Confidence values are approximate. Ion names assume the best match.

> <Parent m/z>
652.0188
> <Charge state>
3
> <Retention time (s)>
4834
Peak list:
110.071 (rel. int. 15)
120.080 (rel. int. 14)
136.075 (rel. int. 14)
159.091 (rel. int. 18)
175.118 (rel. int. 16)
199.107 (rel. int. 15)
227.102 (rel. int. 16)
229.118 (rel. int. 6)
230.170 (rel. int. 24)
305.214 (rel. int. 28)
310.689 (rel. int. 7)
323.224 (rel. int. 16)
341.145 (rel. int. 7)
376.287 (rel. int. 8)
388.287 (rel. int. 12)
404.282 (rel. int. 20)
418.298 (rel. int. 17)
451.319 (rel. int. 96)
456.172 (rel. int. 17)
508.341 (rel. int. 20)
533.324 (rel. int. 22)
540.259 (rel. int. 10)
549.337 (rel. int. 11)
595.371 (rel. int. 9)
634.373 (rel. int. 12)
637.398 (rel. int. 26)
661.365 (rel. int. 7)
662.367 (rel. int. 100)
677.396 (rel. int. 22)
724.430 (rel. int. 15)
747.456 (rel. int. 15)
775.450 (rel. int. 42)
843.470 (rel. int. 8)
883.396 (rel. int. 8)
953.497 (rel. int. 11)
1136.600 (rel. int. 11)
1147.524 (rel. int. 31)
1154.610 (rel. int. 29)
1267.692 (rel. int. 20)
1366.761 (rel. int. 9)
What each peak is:
mz,ion
451.32,y1
637.40,y2
724.43,y3
953.50,y5
404.28,b1
533.32,b2
662.37,b3
775.45,b4
310.69,y2-NH3 2+
376.29,a1
634.37,a3
747.46,a4
199.11,int(PE-CO)
227.10,int(PE)
341.15,int(PEN)
456.17,int(PEND)
159.09,imm W
305.21,cleaved tag
Putative IDs: {"[TMTpro]-VEEIPENDSWK[TMTpro]": 0.99}
Mods: a TMTpro tag on the N-terminus and a TMTpro tag on K11; Chemical formula: C75[13C]14H138N16[15N]4O28; Monoisotopic mass: 1953.0341 Da; Precursor error: +0.3 ppm; Share of listed intensity explained: 59%; Organism: Mus musculus; Neutral mass: 1953.035 Da; Residues the ladder does not order: P5-E6, N7-D8

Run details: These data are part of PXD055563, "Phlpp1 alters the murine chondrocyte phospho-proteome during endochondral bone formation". organism=Mus musculus. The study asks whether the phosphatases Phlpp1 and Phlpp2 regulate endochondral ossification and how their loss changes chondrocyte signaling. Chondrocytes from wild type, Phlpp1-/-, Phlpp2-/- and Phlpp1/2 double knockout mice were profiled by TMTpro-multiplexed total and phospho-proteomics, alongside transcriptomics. The peptides result from digestion with trypsin. Acquisition instrument: Orbitrap Fusion Lumos.